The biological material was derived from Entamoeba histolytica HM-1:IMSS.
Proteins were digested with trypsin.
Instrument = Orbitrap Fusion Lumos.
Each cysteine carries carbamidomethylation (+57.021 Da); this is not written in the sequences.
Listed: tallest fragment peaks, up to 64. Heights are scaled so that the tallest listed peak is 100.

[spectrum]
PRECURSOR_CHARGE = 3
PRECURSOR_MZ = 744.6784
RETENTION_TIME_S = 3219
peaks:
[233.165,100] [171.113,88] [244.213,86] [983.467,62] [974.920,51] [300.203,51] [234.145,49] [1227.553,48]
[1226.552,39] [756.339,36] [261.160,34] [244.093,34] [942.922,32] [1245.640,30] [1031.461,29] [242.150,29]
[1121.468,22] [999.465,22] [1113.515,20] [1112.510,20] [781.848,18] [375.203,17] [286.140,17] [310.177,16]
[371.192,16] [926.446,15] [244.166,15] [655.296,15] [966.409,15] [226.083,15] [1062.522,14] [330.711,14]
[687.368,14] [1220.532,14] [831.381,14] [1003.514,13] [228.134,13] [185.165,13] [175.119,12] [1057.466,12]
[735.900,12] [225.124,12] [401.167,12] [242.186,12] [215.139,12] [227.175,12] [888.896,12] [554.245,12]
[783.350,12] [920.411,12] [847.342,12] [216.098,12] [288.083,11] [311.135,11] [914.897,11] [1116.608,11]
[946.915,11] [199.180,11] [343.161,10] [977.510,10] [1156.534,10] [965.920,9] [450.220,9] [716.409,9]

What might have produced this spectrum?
{"AVLGDDVNEVVHHSM[+15.9949]YTDSK": "99%"}

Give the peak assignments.
b2 at 171.113 | y2 at 234.145 | int LGD at 286.140 | int GDD at 288.083 | int VNE at 343.161 | int LGDD at 401.167 | y4 at 450.220 | y13++ at 781.848 | y7-CH4SO at 783.350 | y14++ at 831.381 | y7 at 847.342 | y15++ at 888.896 | y8-CH4SO at 920.411 | y17-CH4SO++ at 942.922 | y17-H2O++ at 965.920 | y17++ at 974.920 | y18-CH4SO++ at 999.465 | y18++ at 1031.461 | y9-CH4SO at 1057.466 | y9 at 1121.468 | y10-CH4SO at 1156.534 | y10 at 1220.532
Likely interfering peptide: FLNEGGITTDEYK, charge 2, m/z 743.86; its peaks: b2 at 261.160 | y2 at 310.177 | b3 at 375.203 | y4 at 554.245 | y5 at 655.296 | y6 at 756.339 | y8 at 926.446 | y9 at 983.467 | y10 at 1112.510 | y11 at 1226.552